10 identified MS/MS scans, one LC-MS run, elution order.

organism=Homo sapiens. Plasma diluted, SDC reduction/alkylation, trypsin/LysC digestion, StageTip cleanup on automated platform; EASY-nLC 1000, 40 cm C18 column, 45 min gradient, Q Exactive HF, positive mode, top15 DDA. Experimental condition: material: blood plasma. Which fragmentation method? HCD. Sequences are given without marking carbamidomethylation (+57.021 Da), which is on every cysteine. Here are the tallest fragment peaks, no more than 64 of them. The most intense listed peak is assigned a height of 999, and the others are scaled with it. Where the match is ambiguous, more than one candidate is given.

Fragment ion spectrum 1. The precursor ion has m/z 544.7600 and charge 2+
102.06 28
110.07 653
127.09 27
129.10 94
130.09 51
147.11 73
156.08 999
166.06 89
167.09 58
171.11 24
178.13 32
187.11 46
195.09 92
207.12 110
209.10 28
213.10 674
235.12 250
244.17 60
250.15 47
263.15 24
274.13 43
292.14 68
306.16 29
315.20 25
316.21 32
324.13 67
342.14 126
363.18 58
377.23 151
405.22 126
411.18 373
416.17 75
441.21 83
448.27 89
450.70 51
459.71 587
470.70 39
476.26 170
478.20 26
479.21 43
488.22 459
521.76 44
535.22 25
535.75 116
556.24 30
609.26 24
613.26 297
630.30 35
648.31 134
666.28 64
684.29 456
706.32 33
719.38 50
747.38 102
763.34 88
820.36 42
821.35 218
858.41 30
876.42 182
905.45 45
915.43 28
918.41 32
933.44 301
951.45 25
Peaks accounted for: 156.08 [y_1 +H] | 213.10 [y_2 +G] | 342.14 [y_3 +E] | 441.21 [y_4 +V] | 556.24 [y_5 +D] | 613.26 [y_6 +G] | 684.29 [y_7 +A] | 821.35 [y_8 +H] | 411.18 [y_8++] | 918.41 [y_9 +P] | 459.71 [y_9++] | 488.22 [y_10++ +G] | 171.11 [b_2 +LG] | 405.22 [b_4 +PH] | 476.26 [b_5 +A] | 648.31 [b_7 +GD] | 747.38 [b_8 +V] | 876.42 [b_9 +E] | 933.44 [b_10 +G] | 195.09 [y_2-H2O] | 324.13 [y_3-H2O] | 666.28 [y_7-H2O] | 450.70 [y_9-H2O++] | 479.21 [y_10-H2O++] | 250.15 [b_3-H2O] | 630.30 [b_7-H2O] | 858.41 [b_9-H2O] | 915.43 [b_10-H2O] | 377.23 [a_4] | 448.27 [a_5] | 719.38 [a_8] | 905.45 [a_10] | 535.75 [parent-H2O++] | 207.12 [internal PH-CO] | 209.10 [internal HA] | 235.12 [internal PH] | 292.14 [internal GPH] | 306.16 [internal PHA] | 363.18 [internal GPHA] | 478.20 [internal PHAGD] | 102.06 [E immonium] | 110.07 [H immonium]
Best hit: LGPHAGDVEGH
Chance of being right: 0.99
Mods: none
Organism: Homo sapiens
Measured neutral mass: 1087.505 Da

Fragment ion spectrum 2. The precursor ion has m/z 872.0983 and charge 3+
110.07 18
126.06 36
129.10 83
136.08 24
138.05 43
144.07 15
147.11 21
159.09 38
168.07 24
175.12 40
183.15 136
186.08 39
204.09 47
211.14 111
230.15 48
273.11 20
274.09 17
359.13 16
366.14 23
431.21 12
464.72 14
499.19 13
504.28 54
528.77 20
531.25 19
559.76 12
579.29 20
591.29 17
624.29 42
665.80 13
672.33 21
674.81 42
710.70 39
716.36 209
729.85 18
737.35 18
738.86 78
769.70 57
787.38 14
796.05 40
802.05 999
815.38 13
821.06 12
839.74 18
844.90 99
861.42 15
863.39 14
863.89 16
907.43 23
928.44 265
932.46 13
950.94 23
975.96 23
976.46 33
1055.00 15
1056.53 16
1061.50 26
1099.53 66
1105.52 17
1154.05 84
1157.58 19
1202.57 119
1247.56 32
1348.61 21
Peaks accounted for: 175.12 [y_1 +R] | 504.28 [y_4 +VTE] | 716.36 [y_6 +PD] | 928.44 [y_8 +PD] | 464.72 [y_8++] | 1056.53 [y_9 +K] | 528.77 [y_9++] | 1157.58 [y_10 +T] | 579.29 [y_10++] | 672.33 [y_12++ +GE] | 907.43 [y_17++] | 975.96 [y_18++ +H] | 1055.00 [y_20++ +SA] | 1154.05 [y_22++ +PT] | 769.70 [y_22+++] | 1202.57 [y_23++ +P] | 802.05 [y_23+++] | 839.74 [y_24+++ +L] | 211.14 [b_2 +PL] | 183.15 [a_2] | 591.29 [internal PPTSAH] | 110.07 [H immonium] | 976.46 [y_18++ M+1]
Best hit: PLPPTSAHGNVAEGETKPDPDVTER
Chance of being right: 0.99
Mods: none
Organism: Homo sapiens
Measured neutral mass: 2613.273 Da

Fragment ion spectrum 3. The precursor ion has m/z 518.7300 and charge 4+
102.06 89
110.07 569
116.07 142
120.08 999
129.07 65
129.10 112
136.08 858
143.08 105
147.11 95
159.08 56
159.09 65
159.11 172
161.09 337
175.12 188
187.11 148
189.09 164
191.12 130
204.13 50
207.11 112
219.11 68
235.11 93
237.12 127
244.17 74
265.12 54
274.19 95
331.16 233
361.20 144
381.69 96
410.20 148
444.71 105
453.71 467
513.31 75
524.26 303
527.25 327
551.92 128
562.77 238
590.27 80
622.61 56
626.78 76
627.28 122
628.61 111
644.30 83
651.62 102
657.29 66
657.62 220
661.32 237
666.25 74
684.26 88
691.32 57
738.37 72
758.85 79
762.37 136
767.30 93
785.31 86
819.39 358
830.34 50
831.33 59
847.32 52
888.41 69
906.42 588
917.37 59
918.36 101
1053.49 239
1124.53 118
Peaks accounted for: 175.12 [y_1 +R] | 361.20 [y_2 +W] | 524.26 [y_3 +Y] | 661.32 [y_4 +H] | 331.16 [y_4++] | 762.37 [y_5 +T] | 381.69 [y_5++] | 819.39 [y_6 +G] | 410.20 [y_6++] | 906.42 [y_7 +S] | 453.71 [y_7++] | 1053.49 [y_8 +F] | 527.25 [y_8++] | 1124.53 [y_9 +A] | 562.77 [y_9++] | 644.30 [y_10++ +Y] | 758.85 [y_13++ +GAT] | 551.92 [y_14+++ +H] | 590.27 [y_15+++ +N(+0.98)] | 628.61 [y_16+++ +D] | 657.62 [y_17+++ +S] | 189.09 [b_2 +TS] | 684.26 [b_7] | 785.31 [b_8 +T] | 888.41 [y_7-H2O] | 444.71 [y_7-H2O++] | 666.25 [b_7-H2O] | 767.30 [b_8-H2O] | 161.09 [a_2] | 129.07 [internal GA] | 159.08 [internal GT] | 191.12 [internal AF-CO] | 207.11 [internal YA-CO] | 219.11 [internal AF] | 235.11 [internal YA] | 237.12 [internal TY-CO] | 265.12 [internal TY] | 110.07 [H immonium] | 120.08 [F immonium] | 136.08 [Y immonium] | 159.09 [W immonium]
Best hit: TSDN(+0.98)HGATYAFSGTHYWR
Chance of being right: 0.99
Mods: deamidation on N4
Organism: Homo sapiens
Measured neutral mass: 2070.891 Da

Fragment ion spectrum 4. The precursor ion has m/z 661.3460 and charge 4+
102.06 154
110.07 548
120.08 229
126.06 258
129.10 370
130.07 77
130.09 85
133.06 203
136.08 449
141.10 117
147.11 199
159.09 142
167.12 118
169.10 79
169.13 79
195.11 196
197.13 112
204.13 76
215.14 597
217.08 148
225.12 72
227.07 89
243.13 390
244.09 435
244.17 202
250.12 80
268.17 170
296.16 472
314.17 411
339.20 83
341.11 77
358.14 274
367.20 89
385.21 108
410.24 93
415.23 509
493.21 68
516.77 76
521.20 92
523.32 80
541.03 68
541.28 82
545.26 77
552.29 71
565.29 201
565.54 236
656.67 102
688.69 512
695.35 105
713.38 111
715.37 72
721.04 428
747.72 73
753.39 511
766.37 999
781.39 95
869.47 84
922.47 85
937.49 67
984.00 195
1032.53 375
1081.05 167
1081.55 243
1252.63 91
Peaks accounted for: 147.11 [y_1 +K] | 415.23 [y_4 +PGN] | 552.29 [y_5 +H] | 1252.63 [y_12] | 695.35 [y_13++ +H] | 984.00 [y_18++] | 1032.53 [y_19++ +P] | 688.69 [y_19+++] | 1081.05 [y_20++ +P] | 721.04 [y_20+++] | 753.39 [y_21+++ +P] | 243.13 [b_2 +EL] | 314.17 [b_3 +A] | 385.21 [b_4 +A] | 129.10 [y_1-H2O] | 130.09 [y_1-NH3] | 225.12 [b_2-H2O] | 296.16 [b_3-H2O] | 367.20 [b_4-H2O] | 102.06 [a_1] | 215.14 [a_2] | 141.10 [internal AP-CO] | 167.12 [internal PP-CO] | 169.10 [internal AP] | 169.13 [internal PV-CO] | 195.11 [internal PP] | 197.13 [internal PV] | 217.08 [internal ES] | 715.37 [internal PVLMHH] | 110.07 [H immonium] | 1081.55 [y_20++ M+1]
Best hit: ELAAPPPPVLMHHGESSQVLHPGNK
Chance of being right: 0.90
Mods: none
Organism: Homo sapiens
Measured neutral mass: 2641.355 Da

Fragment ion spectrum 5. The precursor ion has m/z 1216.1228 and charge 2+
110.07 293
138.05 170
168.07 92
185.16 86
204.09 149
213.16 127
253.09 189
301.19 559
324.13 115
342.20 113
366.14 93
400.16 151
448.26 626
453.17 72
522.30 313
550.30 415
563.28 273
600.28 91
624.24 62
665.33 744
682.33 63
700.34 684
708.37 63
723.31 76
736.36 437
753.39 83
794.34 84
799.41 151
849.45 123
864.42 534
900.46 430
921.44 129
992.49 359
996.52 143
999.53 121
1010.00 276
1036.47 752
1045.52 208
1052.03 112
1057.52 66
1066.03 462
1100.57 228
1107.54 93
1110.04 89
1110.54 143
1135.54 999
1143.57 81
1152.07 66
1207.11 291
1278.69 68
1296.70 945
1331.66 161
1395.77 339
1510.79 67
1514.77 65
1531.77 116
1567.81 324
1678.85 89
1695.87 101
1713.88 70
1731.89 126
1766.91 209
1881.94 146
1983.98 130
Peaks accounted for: 301.19 [y_3 +PGK] | 448.26 [y_4 +F] | 563.28 [y_5 +D] | 700.34 [y_6 +H] | 799.41 [y_7 +V] | 900.46 [y_8 +T] | 999.53 [y_9 +V] | 1100.57 [y_10 +T] | 1296.70 [y_12 +PV] | 1395.77 [y_13 +V] | 1510.79 [y_14 +D] | 1567.81 [y_15 +G] | 1695.87 [y_16 +Q] | 1766.91 [y_17 +A] | 1881.94 [y_18 +D] | 1010.00 [y_19++ +H] | 1045.52 [y_20++ +A] | 1110.04 [y_21++ +E] | 213.16 [b_2 +VL] | 342.20 [b_3 +E] | 550.30 [b_5 +AH] | 665.33 [b_6 +D] | 736.36 [b_7 +A] | 864.42 [b_8 +Q] | 921.44 [b_9 +G] | 1036.47 [b_10 +D] | 1135.54 [b_11 +V] | 1331.66 [b_13 +PV] | 1531.77 [b_15 +TV] | 1731.89 [b_17 +TV] | 1983.98 [b_19 +HD] | 992.49 [b_19++] | 1066.03 [b_20++ +F] | 682.33 [y_6-H2O] | 1278.69 [y_12-H2O] | 1678.85 [y_16-NH3] | 1713.88 [b_17-H2O] | 1057.52 [b_20-NH3++] | 185.16 [a_2] | 522.30 [a_5] | 708.37 [a_7] | 1107.54 [a_11] | 1207.11 [parent-H2O++] | 253.09 [internal HD] | 324.13 [internal AHD] | 400.16 [internal HDF] | 453.17 [internal EAHD] | 110.07 [H immonium] | 1110.54 [y_21++ M+1]
Best hit: VLEAHDAQGDVPVTVTVHDFPGK
Chance of being right: 0.99
Mods: none
Organism: Homo sapiens
Measured neutral mass: 2430.231 Da

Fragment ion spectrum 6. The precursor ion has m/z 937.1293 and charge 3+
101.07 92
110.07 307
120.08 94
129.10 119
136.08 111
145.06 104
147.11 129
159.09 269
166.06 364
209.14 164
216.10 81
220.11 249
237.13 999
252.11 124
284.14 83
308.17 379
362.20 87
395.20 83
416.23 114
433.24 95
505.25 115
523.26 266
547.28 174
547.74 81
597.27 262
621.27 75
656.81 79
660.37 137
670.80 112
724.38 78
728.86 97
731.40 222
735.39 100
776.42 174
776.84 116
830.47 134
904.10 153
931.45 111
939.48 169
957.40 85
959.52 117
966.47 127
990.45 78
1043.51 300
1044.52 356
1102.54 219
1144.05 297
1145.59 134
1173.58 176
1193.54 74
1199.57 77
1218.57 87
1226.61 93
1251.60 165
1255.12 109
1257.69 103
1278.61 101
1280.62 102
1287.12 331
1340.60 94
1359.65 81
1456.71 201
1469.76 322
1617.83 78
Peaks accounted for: 147.11 [y_1 +K] | 362.20 [y_3 +NT] | 433.24 [y_4 +A] | 547.28 [y_5 +N] | 660.37 [y_6 +L] | 731.40 [y_7 +A] | 830.47 [y_8 +V] | 959.52 [y_9 +E] | 1257.69 [y_12 +LGQ] | 1469.76 [y_14 +PD] | 735.39 [y_14++] | 1144.05 [y_21++] | 1251.60 [y_23++ +SQ] | 1287.12 [y_24++ +A] | 904.10 [y_25+++ +H] | 237.13 [b_2 +VH] | 308.17 [b_3 +A] | 395.20 [b_4 +S] | 523.26 [b_5 +Q] | 1193.54 [b_11] | 597.27 [b_11++] | 1340.60 [b_12 +F] | 670.80 [b_12++] | 776.84 [b_14++ +PD] | 990.45 [b_18++] | 129.10 [y_1-H2O] | 1199.57 [y_22-NH3++] | 1278.61 [y_24-NH3++] | 505.25 [b_5-H2O] | 209.14 [a_2] | 931.45 [parent-NH3+++] | 216.10 [internal SQ] | 101.07 [Q immonium] | 110.07 [H immonium] | 120.08 [F immonium]
Best hit: VHASQPSSFHDFPDLGQEVALNANTK
Chance of being right: 0.90
Mods: none
Organism: Homo sapiens
Measured neutral mass: 2808.366 Da

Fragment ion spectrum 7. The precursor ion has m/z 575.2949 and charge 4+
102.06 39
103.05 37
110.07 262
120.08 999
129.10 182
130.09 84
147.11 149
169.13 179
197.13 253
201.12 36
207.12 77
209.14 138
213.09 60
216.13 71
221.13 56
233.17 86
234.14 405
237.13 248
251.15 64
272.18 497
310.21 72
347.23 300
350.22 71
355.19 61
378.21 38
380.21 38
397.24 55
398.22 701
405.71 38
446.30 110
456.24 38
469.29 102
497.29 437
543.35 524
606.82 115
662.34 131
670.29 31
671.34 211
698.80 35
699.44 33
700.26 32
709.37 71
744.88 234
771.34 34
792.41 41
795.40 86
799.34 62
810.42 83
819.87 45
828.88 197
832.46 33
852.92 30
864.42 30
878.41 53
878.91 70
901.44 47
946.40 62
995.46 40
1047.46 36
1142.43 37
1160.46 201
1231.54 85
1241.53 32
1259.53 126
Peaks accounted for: 699.44 [y_7] | 606.82 [y_12++] | 671.34 [y_13++ +E] | 744.88 [y_14++ +F] | 795.40 [y_15++ +T] | 852.92 [y_16++ +D] | 901.44 [y_17++ +P] | 398.22 [b_3 +FLH] | 497.29 [b_4 +V] | 709.37 [b_6 +PD] | 355.19 [b_6++] | 810.42 [b_7 +T] | 405.71 [b_7++] | 662.34 [y_13-H2O++] | 380.21 [b_3-H2O] | 792.41 [b_7-H2O] | 233.17 [a_2] | 469.29 [a_4] | 169.13 [internal VP-CO] | 197.13 [internal VP] | 201.12 [internal IS] | 209.14 [internal HV-CO] | 213.09 [internal PD] | 216.13 [internal SK] | 237.13 [internal HV] | 251.15 [internal LH] | 310.21 [internal PVI] | 350.22 [internal LHV] | 397.24 [internal PVIS] | 102.06 [E immonium] | 110.07 [H immonium] | 120.08 [F immonium]
Best hit: FLHVPDTFEGHFDGVPVISKG
Chance of being right: 0.90
Mods: none
Organism: Homo sapiens
Measured neutral mass: 2297.150 Da

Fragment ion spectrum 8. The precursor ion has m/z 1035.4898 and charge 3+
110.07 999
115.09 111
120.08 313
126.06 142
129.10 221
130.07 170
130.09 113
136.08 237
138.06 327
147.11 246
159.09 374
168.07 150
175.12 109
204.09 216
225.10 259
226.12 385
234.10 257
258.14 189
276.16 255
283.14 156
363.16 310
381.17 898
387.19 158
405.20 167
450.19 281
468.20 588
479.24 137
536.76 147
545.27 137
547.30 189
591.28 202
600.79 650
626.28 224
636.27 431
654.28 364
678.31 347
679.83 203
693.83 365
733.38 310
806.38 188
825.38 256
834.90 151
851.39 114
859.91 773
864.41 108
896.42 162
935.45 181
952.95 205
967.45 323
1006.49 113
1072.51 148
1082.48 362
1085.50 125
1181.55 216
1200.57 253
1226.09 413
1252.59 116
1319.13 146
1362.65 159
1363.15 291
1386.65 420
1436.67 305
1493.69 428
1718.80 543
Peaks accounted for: 147.11 [y_1 +K] | 276.16 [y_2 +E] | 405.20 [y_3 +E] | 591.28 [y_4 +W] | 678.31 [y_5 +S] | 825.38 [y_6 +F] | 896.42 [y_7 +A] | 967.45 [y_8 +A] | 1082.48 [y_9 +D] | 1181.55 [y_10 +V] | 1252.59 [y_11 +A] | 1436.67 [y_13 +PS] | 1493.69 [y_14 +G] | 1718.80 [y_16 +PQ] | 859.91 [y_16++] | 952.95 [y_17++ +W] | 1085.50 [y_19++ +HQ] | 1226.09 [y_22++ +PIA] | 1319.13 [y_23++ +W] | 1362.65 [y_24++ +S] | 381.17 [b_3 +GWH] | 468.20 [b_4 +S] | 654.28 [b_5 +W] | 864.41 [b_7 +PI] | 935.45 [b_8 +A] | 1072.51 [b_9 +H] | 536.76 [b_9++] | 1200.57 [b_10 +Q] | 600.79 [b_10++] | 1386.65 [b_11 +W] | 693.83 [b_11++] | 806.38 [b_13++ +PQ] | 834.90 [b_14++ +G] | 129.10 [y_1-H2O] | 130.09 [y_1-NH3] | 258.14 [y_2-H2O] | 387.19 [y_3-H2O] | 851.39 [y_16-NH3++] | 363.16 [b_3-H2O] | 450.19 [b_4-H2O] | 636.27 [b_5-H2O] | 626.28 [a_5] | 225.10 [internal HS] | 226.12 [internal PQ] | 283.14 [internal PQG] | 547.30 [internal PIAHQ] | 733.38 [internal PIAHQW] | 110.07 [H immonium] | 120.08 [F immonium] | 159.09 [W immonium] | 1363.15 [y_24++ M+1]
Best hit: GWHSWPIAHQWPQGPSAVDAAFSWEEK
Chance of being right: 0.99
Mods: none
Organism: Homo sapiens
Measured neutral mass: 3103.448 Da

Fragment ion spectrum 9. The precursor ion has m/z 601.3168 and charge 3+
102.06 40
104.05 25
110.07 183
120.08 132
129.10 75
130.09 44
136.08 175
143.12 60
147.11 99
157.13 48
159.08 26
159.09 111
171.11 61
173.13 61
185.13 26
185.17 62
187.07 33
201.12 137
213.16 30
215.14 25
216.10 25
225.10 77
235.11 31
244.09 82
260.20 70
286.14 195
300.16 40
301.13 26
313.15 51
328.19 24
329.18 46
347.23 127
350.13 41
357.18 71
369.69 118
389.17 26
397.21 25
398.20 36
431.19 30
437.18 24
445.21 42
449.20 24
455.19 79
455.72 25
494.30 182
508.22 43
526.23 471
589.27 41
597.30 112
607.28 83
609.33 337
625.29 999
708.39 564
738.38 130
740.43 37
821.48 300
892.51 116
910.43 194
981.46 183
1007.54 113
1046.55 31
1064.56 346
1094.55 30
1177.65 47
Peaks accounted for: 147.11 [y_1 +K] | 260.20 [y_2 +L] | 347.23 [y_3 +S] | 494.30 [y_4 +F] | 609.33 [y_5 +D] | 708.39 [y_6 +V] | 821.48 [y_7 +L] | 892.51 [y_8 +A] | 1007.54 [y_9 +D] | 1064.56 [y_10 +G] | 1177.65 [y_11 +L] | 225.10 [b_2 +HS] | 455.19 [b_4 +TE] | 526.23 [b_5 +A] | 625.29 [b_6 +V] | 313.15 [b_6++] | 738.38 [b_7 +L] | 369.69 [b_7++] | 398.20 [b_8++ +G] | 910.43 [b_9 +D] | 455.72 [b_9++] | 981.46 [b_10 +A] | 1094.55 [b_11 +L] | 129.10 [y_1-H2O] | 130.09 [y_1-NH3] | 1046.55 [y_10-H2O] | 437.18 [b_4-H2O] | 508.22 [b_5-H2O] | 607.28 [b_6-H2O] | 597.30 [a_6] | 143.12 [internal AV-CO] | 157.13 [internal AL-CO] | 159.08 [internal DA-CO] | 171.11 [internal AV] | 173.13 [internal SL-CO] | 185.13 [internal AL] | 185.17 [internal VL-CO] | 187.07 [internal DA] | 201.12 [internal SL] | 213.16 [internal VL] | 235.11 [internal FS] | 244.09 [internal GDA] | 286.14 [internal LGD] | 300.16 [internal EAV] | 328.19 [internal LVD] | 350.13 [internal DFS] | 357.18 [internal LGDA] | 389.17 [internal STEA] | 449.20 [internal VDFS] | 102.06 [E immonium] | 110.07 [H immonium] | 120.08 [F immonium]
Best hit: HSTEAVLGDALVDFSLK
Chance of being right: 0.99
Mods: none
Organism: Homo sapiens
Measured neutral mass: 1800.929 Da

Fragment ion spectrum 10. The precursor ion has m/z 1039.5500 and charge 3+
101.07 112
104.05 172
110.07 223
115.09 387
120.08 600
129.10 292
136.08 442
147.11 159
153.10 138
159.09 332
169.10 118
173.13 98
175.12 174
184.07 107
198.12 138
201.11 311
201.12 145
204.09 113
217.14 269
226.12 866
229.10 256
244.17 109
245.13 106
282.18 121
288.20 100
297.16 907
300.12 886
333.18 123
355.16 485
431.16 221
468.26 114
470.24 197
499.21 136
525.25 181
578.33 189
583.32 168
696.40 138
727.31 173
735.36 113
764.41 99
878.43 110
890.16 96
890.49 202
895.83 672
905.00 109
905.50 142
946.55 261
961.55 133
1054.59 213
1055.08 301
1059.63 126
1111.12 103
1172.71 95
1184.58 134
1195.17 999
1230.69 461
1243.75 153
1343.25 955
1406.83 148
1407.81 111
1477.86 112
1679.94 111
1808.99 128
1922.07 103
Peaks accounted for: 147.11 [y_1 +K] | 333.18 [y_3 +EG] | 470.24 [y_4 +H] | 583.32 [y_5 +L] | 696.40 [y_6 +L] | 946.55 [y_8 +HL] | 1059.63 [y_9 +L] | 1172.71 [y_10 +L] | 1243.75 [y_11 +A] | 1406.83 [y_12 +Y] | 1477.86 [y_13 +A] | 1679.94 [y_15 +TT] | 1808.99 [y_16 +E] | 905.00 [y_16++] | 1922.07 [y_17 +I] | 961.55 [y_17++] | 1054.59 [y_18++ +W] | 1111.12 [y_19++ +L] | 1195.17 [y_21++ +PA] | 1230.69 [y_22++ +A] | 1343.25 [y_24++ +PQ] | 300.12 [b_3 +SDP] | 431.16 [b_4 +M] | 727.31 [b_7 +PQA] | 129.10 [y_1-H2O] | 169.10 [internal AP] | 198.12 [internal PQ-CO] | 201.11 [internal PM-CO] | 226.12 [internal PQ] | 229.10 [internal PM] | 282.18 [internal PAL] | 297.16 [internal PQA] | 468.26 [internal PALW] | 525.25 [internal PMPQA] | 578.33 [internal PQAPAL] | 101.07 [Q immonium] | 104.05 [M immonium] | 110.07 [H immonium] | 136.08 [Y immonium] | 159.09 [W immonium] | 905.50 [y_16++ M+1] | 1055.08 [y_18++ M+1]
Best hit: SDPMPQAPALWIETTAYALLHLLLHEGK isolated at M+1
Chance of being right: 0.90
Mods: none
Measured neutral mass: 3115.628 Da (M+1 peak)